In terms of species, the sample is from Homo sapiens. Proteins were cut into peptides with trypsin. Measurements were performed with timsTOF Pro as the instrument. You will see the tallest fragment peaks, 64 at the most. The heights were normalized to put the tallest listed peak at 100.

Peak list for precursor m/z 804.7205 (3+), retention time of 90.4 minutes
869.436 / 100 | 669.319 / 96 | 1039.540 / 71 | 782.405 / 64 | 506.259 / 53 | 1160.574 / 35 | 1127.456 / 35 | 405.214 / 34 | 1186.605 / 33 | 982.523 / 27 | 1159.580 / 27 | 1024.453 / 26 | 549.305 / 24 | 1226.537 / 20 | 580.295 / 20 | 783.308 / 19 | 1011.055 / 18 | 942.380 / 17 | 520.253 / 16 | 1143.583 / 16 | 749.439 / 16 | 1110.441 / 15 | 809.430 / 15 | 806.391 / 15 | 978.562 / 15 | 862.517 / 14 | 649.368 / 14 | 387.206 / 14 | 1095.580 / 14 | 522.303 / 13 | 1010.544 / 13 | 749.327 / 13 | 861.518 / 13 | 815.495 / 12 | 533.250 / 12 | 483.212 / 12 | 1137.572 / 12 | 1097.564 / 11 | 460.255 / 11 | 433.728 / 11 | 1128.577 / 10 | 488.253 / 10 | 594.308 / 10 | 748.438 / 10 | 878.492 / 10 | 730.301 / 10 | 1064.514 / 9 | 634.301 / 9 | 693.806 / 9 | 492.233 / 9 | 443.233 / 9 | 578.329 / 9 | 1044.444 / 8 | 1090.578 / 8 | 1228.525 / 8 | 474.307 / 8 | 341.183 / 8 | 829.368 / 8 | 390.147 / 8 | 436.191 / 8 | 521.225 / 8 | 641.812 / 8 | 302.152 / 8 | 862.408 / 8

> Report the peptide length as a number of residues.
21 amino acid residues.

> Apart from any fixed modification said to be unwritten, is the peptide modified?
Yes, record propionamide on C7 and propionamide on C8.

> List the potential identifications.
ANPDPNC[Propionamide]C[Propionamide]LGVFGLSLYTTER
How sure: 99%

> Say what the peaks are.
y3 = 405.214; y4-H2O = 488.253; y4 = 506.259; y5 = 669.319; int PNC[Propionamide]C[Propionamide]LG = 730.301; y6 = 782.405; b7 = 783.308; y7 = 869.436; y8 = 982.523; y9 = 1039.540; b10-NH3 = 1110.441; b10 = 1127.456; y10 = 1186.605; b11 = 1226.537
Likely also present: NSGMPPGAAAIAVLPVTLDTPM[Oxidation]NR/3 at m/z 803.75, with b4 = 390.147; y4 = 533.250; y5 = 634.301; y6 = 749.327; y7 = 862.408; b13 = 1137.572; y10 = 1159.580